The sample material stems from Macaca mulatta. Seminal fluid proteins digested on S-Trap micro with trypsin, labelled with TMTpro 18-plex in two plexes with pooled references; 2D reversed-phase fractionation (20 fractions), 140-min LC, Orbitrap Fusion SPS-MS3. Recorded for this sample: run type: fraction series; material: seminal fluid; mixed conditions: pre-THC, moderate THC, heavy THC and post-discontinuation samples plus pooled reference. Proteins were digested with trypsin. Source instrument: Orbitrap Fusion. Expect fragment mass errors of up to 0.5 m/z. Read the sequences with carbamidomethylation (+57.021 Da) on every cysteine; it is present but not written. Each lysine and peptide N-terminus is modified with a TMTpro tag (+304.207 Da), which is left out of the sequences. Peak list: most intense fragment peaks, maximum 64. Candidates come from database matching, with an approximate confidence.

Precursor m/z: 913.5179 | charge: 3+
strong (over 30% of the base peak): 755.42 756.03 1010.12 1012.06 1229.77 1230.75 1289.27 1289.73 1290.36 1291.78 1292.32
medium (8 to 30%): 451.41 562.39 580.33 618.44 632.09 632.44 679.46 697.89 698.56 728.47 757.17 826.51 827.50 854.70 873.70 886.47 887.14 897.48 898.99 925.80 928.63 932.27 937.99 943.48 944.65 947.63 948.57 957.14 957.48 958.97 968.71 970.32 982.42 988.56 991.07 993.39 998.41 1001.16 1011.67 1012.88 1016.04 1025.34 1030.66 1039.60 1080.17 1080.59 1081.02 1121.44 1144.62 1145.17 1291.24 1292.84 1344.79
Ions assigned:
451.41 → y1
562.39 → b2
580.33 → y2
632.44 → b6²⁺
679.46 → y3
755.42 → b8²⁺
826.51 → y4
886.47 → b10²⁺
897.48 → y5
957.14 → b12²⁺
968.71 → y6
1030.66 → b13²⁺
1080.17 → b14²⁺ or y14-H2O²⁺
1229.77 → y8
1230.75 → y8 iso1
1344.79 → y9
Assignment: EQLKGVMDNFAAFVEK
Confidence: 99%
Chemical formula: C106[13C]21H203N23[15N]6O34S
Backbone bonds with an ion: 10 of 15